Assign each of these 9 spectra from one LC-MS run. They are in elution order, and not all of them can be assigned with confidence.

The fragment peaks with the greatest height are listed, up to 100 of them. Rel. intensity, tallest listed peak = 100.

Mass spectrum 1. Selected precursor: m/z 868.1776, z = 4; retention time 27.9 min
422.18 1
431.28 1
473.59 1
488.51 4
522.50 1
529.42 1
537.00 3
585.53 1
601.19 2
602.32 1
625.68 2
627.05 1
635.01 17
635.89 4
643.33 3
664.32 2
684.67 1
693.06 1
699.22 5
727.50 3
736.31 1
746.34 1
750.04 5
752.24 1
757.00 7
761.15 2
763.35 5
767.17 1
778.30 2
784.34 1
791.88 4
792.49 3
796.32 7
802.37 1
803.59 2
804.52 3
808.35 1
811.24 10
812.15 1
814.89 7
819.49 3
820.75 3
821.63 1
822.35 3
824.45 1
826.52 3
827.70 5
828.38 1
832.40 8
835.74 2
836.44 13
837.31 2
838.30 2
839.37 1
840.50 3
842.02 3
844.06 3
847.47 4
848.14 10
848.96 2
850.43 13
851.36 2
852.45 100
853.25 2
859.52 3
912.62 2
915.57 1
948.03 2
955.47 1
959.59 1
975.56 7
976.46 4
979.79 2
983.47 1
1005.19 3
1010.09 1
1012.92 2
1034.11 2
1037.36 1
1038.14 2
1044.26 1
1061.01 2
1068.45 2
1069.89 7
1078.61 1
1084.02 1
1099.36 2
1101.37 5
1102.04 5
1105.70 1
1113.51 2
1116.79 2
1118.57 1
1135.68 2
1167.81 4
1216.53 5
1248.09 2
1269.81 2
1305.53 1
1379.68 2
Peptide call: (tmt)-RPQYSNPPVQGEVM(ox)EGADN(deam)QGAGEQGRPVR (very low, 25%); or (tmt)-RPQYSNPPVQGEVM(ox)EGADNQGAGEQ(deam)GRPVR (very low, 20%); or (tmt)-RPQYSNPPVQGEVM(ox)EGADNQ(deam)GAGEQGRPVR (very low, 20%); or (tmt)-RPQYSN(deam)PPVQGEVM(ox)EGADNQGAGEQGRPVR (very low, 10%)
Too few site-determining ions to place the modification firmly.
Precursor neutral mass: 3468.681 Da
Matched peaks, assuming the first: 757.00: y(15)²⁺, 975.56: b(6), 635.01: b(9)²⁺, 727.50: b(11)²⁺, 832.40: y(24)³⁺ or b(13)-H2O²⁺, 976.46: b(6) M+1

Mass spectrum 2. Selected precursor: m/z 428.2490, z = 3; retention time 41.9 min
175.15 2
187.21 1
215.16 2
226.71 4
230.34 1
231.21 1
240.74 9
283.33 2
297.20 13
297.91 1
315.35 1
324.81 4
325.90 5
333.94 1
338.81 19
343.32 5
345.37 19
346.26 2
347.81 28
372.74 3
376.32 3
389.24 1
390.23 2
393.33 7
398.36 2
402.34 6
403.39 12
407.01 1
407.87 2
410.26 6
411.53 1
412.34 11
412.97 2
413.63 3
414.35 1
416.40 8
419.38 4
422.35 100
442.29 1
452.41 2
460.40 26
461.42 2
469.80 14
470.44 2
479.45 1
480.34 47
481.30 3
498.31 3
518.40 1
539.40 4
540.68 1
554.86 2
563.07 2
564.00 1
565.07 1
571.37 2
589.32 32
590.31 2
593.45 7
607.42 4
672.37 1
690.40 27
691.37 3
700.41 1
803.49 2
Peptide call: (tmt)-IHLTEN(deam)GIR (high, 99%)
Explained intensity: 80%; Precursor neutral mass: 1281.725 Da
Matched peaks: 345.37: y(3), 460.40: y(4), 589.32: y(5), 690.40: y(6), 803.49: y(7), 402.34: y(7)²⁺, 343.32: b(1), 480.34: b(2), 240.74: b(2)²⁺, 593.45: b(3), 297.20: b(3)²⁺, 347.81: b(4)²⁺, 412.34: b(5)²⁺, 469.80: b(6)²⁺, 498.31: b(7)²⁺, 554.86: b(8)²⁺, 571.37: y(5)-H2O, 338.81: b(4)-H2O²⁺, 403.39: b(5)-H2O²⁺, 422.35: parent-H2O³⁺, 461.42: y(4) M+1, 481.30: b(2) M+1, 590.31: y(5) M+1, 691.37: y(6) M+1

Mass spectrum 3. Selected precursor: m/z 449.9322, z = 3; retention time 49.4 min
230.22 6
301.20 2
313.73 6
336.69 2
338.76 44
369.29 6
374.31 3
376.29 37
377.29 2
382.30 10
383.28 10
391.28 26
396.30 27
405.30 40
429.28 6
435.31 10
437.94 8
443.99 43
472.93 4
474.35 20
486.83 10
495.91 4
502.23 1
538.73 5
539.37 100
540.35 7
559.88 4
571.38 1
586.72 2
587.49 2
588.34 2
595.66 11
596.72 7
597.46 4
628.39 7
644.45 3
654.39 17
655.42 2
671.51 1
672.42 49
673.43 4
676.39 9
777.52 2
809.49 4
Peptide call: (tmt)-PFPTHYK(tmt) (high, 99%)
Explained intensity: 75%; Precursor neutral mass: 1346.775 Da
Matched peaks: 376.29: y(1), 539.37: y(2), 676.39: y(3), 338.76: y(3)²⁺, 777.52: y(4), 437.94: y(5)²⁺, 474.35: b(2), 571.38: b(3), 672.42: b(4), 336.69: b(4)²⁺, 809.49: b(5), 405.30: b(5)²⁺, 486.83: b(6)²⁺, 654.39: b(4)-H2O, 396.30: b(5)-H2O²⁺, 443.99: parent-H2O³⁺, 377.29: y(1) M+1, 540.35: y(2) M+1, 655.42: b(4)-H2O M+1, 673.43: b(4) M+1

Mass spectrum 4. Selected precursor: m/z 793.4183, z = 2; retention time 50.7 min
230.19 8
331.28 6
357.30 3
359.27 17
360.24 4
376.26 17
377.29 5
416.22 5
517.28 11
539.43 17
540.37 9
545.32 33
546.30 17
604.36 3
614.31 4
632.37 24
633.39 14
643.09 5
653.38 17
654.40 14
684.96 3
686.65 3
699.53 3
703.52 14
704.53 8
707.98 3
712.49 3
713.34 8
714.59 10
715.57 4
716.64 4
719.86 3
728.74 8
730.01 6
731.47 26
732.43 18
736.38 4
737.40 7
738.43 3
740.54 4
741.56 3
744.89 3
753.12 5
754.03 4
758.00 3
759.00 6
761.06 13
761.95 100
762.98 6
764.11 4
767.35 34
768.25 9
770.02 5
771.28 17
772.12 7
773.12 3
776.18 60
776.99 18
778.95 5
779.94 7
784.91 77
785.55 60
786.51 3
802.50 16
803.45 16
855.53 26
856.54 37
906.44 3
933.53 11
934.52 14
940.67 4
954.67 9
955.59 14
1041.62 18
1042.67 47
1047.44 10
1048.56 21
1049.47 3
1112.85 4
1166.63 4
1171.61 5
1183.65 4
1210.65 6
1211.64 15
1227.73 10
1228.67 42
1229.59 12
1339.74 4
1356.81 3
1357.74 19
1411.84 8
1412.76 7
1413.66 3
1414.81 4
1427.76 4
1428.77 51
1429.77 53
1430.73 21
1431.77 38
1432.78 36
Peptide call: (tmt)-EGESVAMNYK(tmt) (high, 99%)
Explained intensity: 26%; Precursor neutral mass: 1584.822 Da
Matched peaks: 376.26: y(1), 539.43: y(2), 653.38: y(3), 855.53: y(5), 954.67: y(6), 1041.62: y(7), 1227.73: y(9), 359.27: b(1), 416.22: b(2), 545.32: b(3), 632.37: b(4), 731.47: b(5), 802.50: b(6), 933.53: b(7), 1047.44: b(8), 614.31: b(4)-H2O, 713.34: b(5)-H2O, 331.28: a(1), 517.28: a(3), 604.36: a(4), 784.91: parent-H2O²⁺, 360.24: b(1) M+1, 377.29: y(1) M+1

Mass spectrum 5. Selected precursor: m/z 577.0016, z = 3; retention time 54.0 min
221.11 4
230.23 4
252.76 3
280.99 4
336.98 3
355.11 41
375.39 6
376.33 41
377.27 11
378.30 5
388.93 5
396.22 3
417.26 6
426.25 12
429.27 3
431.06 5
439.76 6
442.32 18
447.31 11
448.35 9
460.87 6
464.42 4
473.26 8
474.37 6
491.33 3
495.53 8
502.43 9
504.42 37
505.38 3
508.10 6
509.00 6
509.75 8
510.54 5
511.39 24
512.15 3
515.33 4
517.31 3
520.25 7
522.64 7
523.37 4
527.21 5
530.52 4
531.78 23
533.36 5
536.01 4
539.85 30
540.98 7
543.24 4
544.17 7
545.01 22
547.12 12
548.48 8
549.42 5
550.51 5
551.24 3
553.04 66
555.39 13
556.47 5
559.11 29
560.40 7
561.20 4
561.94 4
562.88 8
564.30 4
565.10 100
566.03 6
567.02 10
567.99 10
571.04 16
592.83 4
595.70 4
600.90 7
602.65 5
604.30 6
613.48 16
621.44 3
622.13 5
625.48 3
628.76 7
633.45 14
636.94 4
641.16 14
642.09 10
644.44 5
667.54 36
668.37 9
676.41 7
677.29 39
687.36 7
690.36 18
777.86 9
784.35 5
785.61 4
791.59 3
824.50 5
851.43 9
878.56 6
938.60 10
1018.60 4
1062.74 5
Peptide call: (tmt)-LVPQPSSTGEQK(tmt) (high, 99%)
Explained intensity: 36%; Precursor neutral mass: 1727.983 Da
Matched peaks: 376.33: y(1), 504.42: y(2), 633.45: y(3), 690.36: y(4), 791.59: y(5), 878.56: y(6), 439.76: y(6)²⁺, 531.78: y(8)²⁺, 644.44: y(10)²⁺, 442.32: b(2), 667.54: b(4), 851.43: b(6), 426.25: b(6)²⁺, 938.60: b(7), 613.48: b(10)²⁺, 677.29: b(11)²⁺, 539.85: b(9)-H2O²⁺, 511.39: b(8)-H2O²⁺ or a(3), 571.04: parent-H2O³⁺, 377.27: y(1) M+1, 505.38: y(2) M+1, 668.37: b(4) M+1

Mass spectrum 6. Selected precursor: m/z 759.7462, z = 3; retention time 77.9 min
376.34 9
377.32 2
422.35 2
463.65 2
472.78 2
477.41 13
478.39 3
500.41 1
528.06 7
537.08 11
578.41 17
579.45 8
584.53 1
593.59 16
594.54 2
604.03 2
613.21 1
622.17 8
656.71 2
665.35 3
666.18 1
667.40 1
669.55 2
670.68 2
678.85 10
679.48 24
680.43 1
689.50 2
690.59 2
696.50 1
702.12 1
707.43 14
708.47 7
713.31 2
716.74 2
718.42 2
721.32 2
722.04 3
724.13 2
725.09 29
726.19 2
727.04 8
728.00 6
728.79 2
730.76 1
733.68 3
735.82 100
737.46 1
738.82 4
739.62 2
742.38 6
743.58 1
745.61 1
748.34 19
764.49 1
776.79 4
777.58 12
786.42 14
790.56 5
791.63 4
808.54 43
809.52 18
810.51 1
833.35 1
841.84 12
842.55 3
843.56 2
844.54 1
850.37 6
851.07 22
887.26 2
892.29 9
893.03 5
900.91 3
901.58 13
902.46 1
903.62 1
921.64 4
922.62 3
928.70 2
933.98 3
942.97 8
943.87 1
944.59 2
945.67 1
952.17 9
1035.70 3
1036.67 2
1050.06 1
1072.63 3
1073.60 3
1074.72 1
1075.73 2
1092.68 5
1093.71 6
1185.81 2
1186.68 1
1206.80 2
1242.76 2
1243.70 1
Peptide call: (tmt)-HSNQFTQLGNITETTK(tmt) (high, 99%)
Explained intensity: 51%; Precursor neutral mass: 2276.217 Da
Matched peaks: 376.34: y(1), 477.41: y(2), 578.41: y(3), 707.43: y(4), 808.54: y(5), 921.64: y(6), 1035.70: y(7), 1092.68: y(8), 422.35: b(5)²⁺, 472.78: b(6)²⁺, 1072.63: b(7), 537.08: b(7)²⁺, 593.59: b(8)²⁺, 622.17: b(9)²⁺, 678.85: b(10)²⁺, 735.82: b(11)²⁺, 689.50: y(4)-H2O, 790.56: y(5)-H2O, 892.29: b(14)-H2O²⁺, 942.97: b(15)-NH3²⁺ or b(15)-H2O²⁺, 377.32: y(1) M+1, 478.39: y(2) M+1, 579.45: y(3) M+1, 708.47: y(4) M+1, 809.52: y(5) M+1, 1036.67: y(7) M+1

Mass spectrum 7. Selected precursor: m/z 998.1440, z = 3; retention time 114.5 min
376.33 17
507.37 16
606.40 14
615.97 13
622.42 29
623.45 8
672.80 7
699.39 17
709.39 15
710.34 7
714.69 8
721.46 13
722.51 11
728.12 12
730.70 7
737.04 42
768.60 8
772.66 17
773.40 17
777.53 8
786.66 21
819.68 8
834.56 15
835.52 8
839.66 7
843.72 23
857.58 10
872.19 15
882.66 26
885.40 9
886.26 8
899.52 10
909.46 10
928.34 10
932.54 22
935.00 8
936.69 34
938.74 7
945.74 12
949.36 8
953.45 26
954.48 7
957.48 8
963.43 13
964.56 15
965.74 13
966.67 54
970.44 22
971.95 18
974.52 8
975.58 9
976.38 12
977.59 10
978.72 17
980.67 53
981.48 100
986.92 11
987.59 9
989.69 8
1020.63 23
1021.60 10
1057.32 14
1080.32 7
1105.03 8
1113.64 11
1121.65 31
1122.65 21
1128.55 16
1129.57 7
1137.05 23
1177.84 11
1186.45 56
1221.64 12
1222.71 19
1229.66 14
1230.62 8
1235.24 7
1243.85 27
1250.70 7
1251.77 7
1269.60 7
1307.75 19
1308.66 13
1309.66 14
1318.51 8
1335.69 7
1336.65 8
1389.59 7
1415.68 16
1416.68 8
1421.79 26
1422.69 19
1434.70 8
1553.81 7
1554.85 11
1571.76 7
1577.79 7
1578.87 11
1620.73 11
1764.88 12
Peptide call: (tmt)-HTQENC(cam)ETWGVNGETGT(fo)LVDMK(tmt) (fairly high, 90%)
Explained intensity: 49%; Precursor neutral mass: 2991.410 Da
Matched peaks: 376.33: y(1), 507.37: y(2), 622.42: y(3), 721.46: y(4), 834.56: y(5), 1020.63: y(7), 1121.65: y(8), 1250.70: y(9), 1307.75: y(10), 1421.79: y(11), 1577.79: y(13), 882.66: y(14)²⁺, 839.66: b(5), 1128.55: b(7), 1229.66: b(8), 1415.68: b(9), 737.04: b(10)²⁺, 1571.76: b(11), 786.66: b(11)²⁺, 843.72: b(12)²⁺, 872.19: b(13)²⁺, 936.69: b(14)²⁺, 986.92: b(15)²⁺, 1080.32: b(17)²⁺, 1186.45: b(19)²⁺, 1243.85: b(20)²⁺, 981.48: b(6)-H2O, 1553.81: b(11)-H2O, 777.53: b(11)-H2O²⁺, 623.45: y(3) M+1, 835.52: y(5) M+1, 1021.60: y(7) M+1, 1122.65: y(8) M+1, 1129.57: b(7) M+1, 1230.62: b(8) M+1, 1251.77: y(9) M+1, 1308.66: y(10) M+1, 1416.68: b(9) M+1, 1422.69: y(11) M+1

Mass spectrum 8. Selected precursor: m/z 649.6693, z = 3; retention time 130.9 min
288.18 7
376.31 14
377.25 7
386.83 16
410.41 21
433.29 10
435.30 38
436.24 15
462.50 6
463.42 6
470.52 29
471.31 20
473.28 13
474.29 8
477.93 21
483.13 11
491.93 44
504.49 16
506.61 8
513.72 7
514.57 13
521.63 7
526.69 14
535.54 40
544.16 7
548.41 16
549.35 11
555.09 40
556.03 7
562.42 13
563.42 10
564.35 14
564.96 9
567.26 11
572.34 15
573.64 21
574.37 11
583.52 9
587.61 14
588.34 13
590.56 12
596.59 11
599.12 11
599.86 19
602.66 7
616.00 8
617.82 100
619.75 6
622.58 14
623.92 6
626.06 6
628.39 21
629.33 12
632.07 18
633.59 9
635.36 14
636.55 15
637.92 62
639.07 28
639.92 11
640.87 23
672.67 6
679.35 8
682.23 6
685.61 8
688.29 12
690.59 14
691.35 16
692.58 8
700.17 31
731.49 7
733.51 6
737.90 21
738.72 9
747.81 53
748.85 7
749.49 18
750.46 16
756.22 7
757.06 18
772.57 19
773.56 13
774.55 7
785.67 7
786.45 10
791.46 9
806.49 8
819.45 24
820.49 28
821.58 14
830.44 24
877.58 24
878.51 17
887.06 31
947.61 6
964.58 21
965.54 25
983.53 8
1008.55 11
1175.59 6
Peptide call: (tmt)-IAEM(ox)EYSGANSIFLR picked at isotope +1 (fairly high, 95%)
Explained intensity: 24%; Precursor neutral mass: 1945.986 Da (M+1 peak)
Matched peaks: 288.18: y(2), 435.30: y(3), 548.41: y(4), 635.36: y(5), 749.49: y(6), 820.49: y(7), 964.58: y(9), 819.45: b(5), 491.93: b(6)²⁺, 535.54: b(7)²⁺, 700.17: b(11)²⁺, 731.49: y(6)-H2O, 555.09: b(8)-H2O²⁺, 791.46: a(5), 877.58: y(8) or b(14)-H2O²⁺, 436.24: y(3) M+1, 821.58: y(7) M+1

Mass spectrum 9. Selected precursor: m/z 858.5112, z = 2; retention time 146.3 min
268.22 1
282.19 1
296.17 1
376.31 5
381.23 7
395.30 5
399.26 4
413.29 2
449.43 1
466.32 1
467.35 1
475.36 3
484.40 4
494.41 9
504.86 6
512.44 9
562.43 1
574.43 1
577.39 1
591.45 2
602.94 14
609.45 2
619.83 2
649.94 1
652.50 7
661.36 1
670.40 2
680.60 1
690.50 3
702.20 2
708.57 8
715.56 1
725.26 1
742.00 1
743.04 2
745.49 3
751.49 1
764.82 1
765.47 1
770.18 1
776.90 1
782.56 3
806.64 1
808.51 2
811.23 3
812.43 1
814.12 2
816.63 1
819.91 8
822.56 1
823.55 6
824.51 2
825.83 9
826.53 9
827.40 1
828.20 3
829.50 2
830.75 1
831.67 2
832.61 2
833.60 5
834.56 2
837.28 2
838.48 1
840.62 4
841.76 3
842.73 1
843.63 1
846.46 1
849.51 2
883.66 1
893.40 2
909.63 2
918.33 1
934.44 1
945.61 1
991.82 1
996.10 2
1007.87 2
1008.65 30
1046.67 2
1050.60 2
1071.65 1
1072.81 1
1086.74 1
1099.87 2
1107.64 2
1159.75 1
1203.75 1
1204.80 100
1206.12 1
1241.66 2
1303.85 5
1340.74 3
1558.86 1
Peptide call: LLSVVPVPEGYSVK(tmt) (high, 99%)
Explained intensity: 60%; Precursor neutral mass: 1715.008 Da
Matched peaks: 376.31: y(1), 475.36: y(2), 782.56: y(5), 1008.65: y(7), 504.86: y(7)²⁺, 1204.80: y(9), 602.94: y(9)²⁺, 1303.85: y(10), 652.50: y(10)²⁺, 745.49: y(12)²⁺, 413.29: b(4), 512.44: b(5), 609.45: b(6), 708.57: b(7), 1241.66: b(12), 1340.74: b(13), 395.30: b(4)-H2O, 494.41: b(5)-H2O, 690.50: b(7)-H2O, 484.40: a(5), 849.51: parent-H2O²⁺

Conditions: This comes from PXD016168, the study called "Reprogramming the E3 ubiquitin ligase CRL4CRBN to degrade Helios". Sample species: Homo sapiens. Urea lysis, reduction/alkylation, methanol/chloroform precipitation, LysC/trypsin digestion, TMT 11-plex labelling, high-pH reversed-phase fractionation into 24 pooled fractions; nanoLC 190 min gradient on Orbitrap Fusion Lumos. Digest: trypsin. Acquisition details: instrument Orbitrap Fusion Lumos, fragmentation CID. The fragment scans are low resolution (about ±0.5 m/z).